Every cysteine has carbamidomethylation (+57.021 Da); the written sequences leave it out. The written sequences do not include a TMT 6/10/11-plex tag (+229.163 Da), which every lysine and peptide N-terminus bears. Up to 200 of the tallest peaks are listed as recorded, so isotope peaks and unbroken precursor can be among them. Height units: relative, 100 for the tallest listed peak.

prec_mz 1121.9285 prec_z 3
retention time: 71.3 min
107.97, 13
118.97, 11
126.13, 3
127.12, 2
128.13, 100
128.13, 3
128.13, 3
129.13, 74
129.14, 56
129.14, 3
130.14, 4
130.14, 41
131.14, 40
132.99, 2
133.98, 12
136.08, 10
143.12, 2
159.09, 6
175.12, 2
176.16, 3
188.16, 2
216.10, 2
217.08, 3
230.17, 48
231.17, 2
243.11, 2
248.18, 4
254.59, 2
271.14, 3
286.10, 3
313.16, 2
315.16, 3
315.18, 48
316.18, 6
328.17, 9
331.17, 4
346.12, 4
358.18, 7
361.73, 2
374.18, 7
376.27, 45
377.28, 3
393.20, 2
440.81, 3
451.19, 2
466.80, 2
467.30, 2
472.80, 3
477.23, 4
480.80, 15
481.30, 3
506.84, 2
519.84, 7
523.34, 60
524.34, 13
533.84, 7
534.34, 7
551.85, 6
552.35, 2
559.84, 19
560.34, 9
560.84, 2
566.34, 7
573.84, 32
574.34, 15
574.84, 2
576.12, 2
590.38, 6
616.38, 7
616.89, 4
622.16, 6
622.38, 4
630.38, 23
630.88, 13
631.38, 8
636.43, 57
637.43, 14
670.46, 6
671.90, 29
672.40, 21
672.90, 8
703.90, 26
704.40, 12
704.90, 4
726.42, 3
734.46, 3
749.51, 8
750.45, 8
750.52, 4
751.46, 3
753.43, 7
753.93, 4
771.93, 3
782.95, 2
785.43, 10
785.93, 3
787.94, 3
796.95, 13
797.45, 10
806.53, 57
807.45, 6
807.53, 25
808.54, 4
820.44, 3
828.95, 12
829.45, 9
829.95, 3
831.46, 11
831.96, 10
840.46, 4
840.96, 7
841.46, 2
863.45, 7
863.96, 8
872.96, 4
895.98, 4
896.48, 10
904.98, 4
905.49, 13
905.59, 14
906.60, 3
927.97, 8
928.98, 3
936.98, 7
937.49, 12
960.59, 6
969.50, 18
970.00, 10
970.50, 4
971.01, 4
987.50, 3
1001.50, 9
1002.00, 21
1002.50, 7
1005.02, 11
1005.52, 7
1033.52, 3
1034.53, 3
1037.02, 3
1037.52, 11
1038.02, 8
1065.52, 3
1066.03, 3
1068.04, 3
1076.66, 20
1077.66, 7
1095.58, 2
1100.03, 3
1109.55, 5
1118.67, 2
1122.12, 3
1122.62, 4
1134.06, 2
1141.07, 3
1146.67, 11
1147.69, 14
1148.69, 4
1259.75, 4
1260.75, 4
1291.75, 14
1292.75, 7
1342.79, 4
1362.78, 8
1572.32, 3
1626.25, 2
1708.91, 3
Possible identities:
  M(+31.99)KPLWIM(+15.99)YSSEEAGSAGNVGIIFK | 0.90
Calculated mass: 3362.7863 Da
Precursor mass error: -6.7 ppm
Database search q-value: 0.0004
Precursor neutral mass: 3362.764 Da
Stretches of unproven order: P3-L4, S10-E11, G17-N18
Interpreted peaks: tag reporter (126.13); tag reporter (127.12); tag reporter (128.13); tag reporter (128.13); tag reporter (128.13); tag reporter (129.13); tag reporter (129.14); tag reporter (129.14); tag reporter (130.14); tag reporter (130.14); tag reporter (131.14); immonium Y (136.08); immonium W (159.09); AGS internal (216.10); SE internal (217.08); intact tag (230.17); intact tag M+1 (231.17); AGN internal (243.11); GNV internal (271.14); SEE internal (346.12); y1 (376.27); y1 M+1 (377.28); b1 (393.20); b4^2 (480.80); b4^2 M+1 (481.30); y2 (523.34); y2 M+1 (524.34); b5^2 (573.84); b5^2 M+1 (574.34); b5^2 M+2 (574.84); b6^2 (630.38); b6^2 M+1 (630.88); b6^2 M+2 (631.38); y3 (636.43); y3 M+1 (637.43); b7^2 (703.90); b7^2 M+1 (704.40); b7^2 M+2 (704.90); y4 (749.51); b2 (750.45); y4 M+1 (750.52); b2 M+1 (751.46); b8^2 (785.43); b8^2 M+1 (785.93); y5 (806.53); y5 M+1 (807.53); y5 M+2 (808.54); b9-NH3^2 (820.44); b9^2 (828.95); b9^2 M+1 (829.45); b9^2 M+2 (829.95); b10-H2O^2 (863.45); b10-NH3^2 (863.96); y6 (905.59); y6 M+1 (906.60); b11-H2O^2 (927.97); b11^2 (936.98); b11^2 M+1 (937.49); b4 (960.59); b12^2 (1001.50); b12^2 M+1 (1002.00); b13^2 (1037.02); b14^2 (1065.52); b14^2 M+1 (1066.03); y8 (1076.66); y8 M+1 (1077.66); b15-H2O^2 (1100.03); y19^2 (1109.55); a5 (1118.67); b5 (1146.67); y9 (1147.69); y9 M+1 (1148.69); b6 (1259.75); b6 M+1 (1260.75); y11 (1291.75); y11 M+1 (1292.75); b7-CH4SO (1342.79); y12 (1362.78)

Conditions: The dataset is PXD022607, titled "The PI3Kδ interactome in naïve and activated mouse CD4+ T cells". Derived from Mus musculus. Conditions of this sample: material: CD4+ T cell blasts; extract: streptavidin affinity purification; mixed: p110δ-AviTag vs control pull-down, unstimulated vs TCR-stimulated. The digestion used trypsin. Fragmentation: HCD; instrument: Q Exactive Plus.